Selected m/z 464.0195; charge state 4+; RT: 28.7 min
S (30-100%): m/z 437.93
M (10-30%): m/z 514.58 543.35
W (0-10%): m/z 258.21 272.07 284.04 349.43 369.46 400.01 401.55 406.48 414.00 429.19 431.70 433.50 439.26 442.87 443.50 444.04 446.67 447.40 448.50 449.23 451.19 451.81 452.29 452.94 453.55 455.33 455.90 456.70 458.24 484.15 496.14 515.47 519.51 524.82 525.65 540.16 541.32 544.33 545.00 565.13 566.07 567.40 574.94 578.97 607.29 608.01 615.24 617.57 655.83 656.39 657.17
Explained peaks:
514.58: y6++
578.97: y7++
655.83: y9++
437.93: y9+++
543.35: b2
544.33: b2 M+1
Suggested sequence: [TMTpro]-THPGEPEK[TMTpro]PPR (99%)
Molecular formula: C70[13C]14H135N19[15N]4O23 | Monoisotopic mass: 1852.0452 Da | Error: +2.0 ppm | Intensity explained: 54% | Cleavages seen: 3 of 10 | Protein: Myelin expression factor 2 (Myef2, Q8C854) | Protein positions: 27-37 | Organism: Mus musculus | Specificity: one end was not made by the enzyme | Order taken from the database: T1-H2, P3-G4, P6-R11

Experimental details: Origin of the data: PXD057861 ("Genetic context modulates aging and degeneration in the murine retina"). Source organism: Mus musculus. Sample details: material: retina; mixed conditions: nine mouse strains at 4, 12 and 18 months, both sexes, plus pooled carrier channel. Protease for the digest: trypsin. The spectra come from Orbitrap Eclipse, and fragmentation was by CID. Fragments were measured at unit resolution, so match them within 0.5 m/z.